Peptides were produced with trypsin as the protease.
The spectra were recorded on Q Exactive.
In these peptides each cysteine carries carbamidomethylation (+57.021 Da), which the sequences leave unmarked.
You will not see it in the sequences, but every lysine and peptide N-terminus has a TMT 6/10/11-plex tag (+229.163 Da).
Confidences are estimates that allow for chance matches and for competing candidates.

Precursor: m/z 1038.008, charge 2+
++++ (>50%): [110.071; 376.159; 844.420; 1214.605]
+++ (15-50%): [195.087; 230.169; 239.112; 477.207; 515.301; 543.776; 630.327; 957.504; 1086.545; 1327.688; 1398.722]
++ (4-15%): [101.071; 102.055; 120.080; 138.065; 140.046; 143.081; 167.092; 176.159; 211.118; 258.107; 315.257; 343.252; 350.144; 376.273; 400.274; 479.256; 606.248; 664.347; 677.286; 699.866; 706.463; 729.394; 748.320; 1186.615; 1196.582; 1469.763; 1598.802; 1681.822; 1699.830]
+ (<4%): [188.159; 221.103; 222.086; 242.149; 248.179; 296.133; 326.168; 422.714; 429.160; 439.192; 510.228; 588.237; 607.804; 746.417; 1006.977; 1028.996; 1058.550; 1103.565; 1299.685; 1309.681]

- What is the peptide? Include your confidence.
  LGDDVDLEQIAAETHGY [0.99]

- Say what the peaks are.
  101.071 (imm(Q)), 102.055 (imm(E)), 110.071 (imm(H)), 143.081 (int(AA)), 167.092 (int(HG-CO)), 195.087 (int(HG)), 211.118 (int(TH-CO)), 221.103 (int(TH-H2O)), 230.169 (cleaved tag), 239.112 (int(TH)), 242.149 (int(QI)), 258.107 (int(EQ)), 296.133 (int(THG)), 315.257 (a1), 343.252 (b1), 376.159 (y3), 400.274 (b2), 439.192 (int(AETH)), 477.207 (y4), 515.301 (b3), 588.237 (y5-H2O), 606.248 (y5), 630.327 (b4), 677.286 (y6), 729.394 (b5), 748.320 (y7), 844.420 (b6), 957.504 (b7), 1028.996 (prec-H2O++), 1058.550 (a8), 1086.545 (b8), 1186.615 (a9), 1196.582 (b9-H2O), 1214.605 (b9), 1299.685 (a10), 1309.681 (b10-H2O), 1327.688 (b10), 1398.722 (b11), 1469.763 (b12), 1598.802 (b13)

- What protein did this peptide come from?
  vesicle-fusing ATPase (NEMVEDRAFT_v1g190325, A7SJ61), residues 385 to 401.

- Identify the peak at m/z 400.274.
  m/z 400.274 is labelled b2, which refers to the first 2 residues (LG), charge 1+.

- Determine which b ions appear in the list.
  b1, b2, b3, b4, b5, b6, b7, b8, b9, b10, b11, b12 and b13.

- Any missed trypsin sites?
  Zero.